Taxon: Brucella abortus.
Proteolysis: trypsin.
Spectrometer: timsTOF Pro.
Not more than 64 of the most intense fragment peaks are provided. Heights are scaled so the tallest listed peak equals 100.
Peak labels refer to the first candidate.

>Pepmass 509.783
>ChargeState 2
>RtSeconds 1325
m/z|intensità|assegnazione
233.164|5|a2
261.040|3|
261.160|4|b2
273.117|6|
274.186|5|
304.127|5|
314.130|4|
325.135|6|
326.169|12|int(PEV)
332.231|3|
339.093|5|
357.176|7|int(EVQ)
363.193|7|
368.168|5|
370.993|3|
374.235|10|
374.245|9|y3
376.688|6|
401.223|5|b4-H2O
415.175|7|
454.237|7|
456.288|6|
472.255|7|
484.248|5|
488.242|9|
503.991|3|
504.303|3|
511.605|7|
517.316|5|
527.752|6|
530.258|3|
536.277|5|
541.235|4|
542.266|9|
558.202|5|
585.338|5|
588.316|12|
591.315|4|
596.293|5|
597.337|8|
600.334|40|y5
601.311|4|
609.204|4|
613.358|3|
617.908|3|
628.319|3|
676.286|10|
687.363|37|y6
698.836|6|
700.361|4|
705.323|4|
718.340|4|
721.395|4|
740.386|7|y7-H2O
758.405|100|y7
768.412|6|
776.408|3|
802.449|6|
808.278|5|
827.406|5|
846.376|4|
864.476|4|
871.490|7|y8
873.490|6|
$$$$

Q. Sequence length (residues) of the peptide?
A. The peptide is 9 residues long.

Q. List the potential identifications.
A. FLASPEVQK
Posterior probability: 99%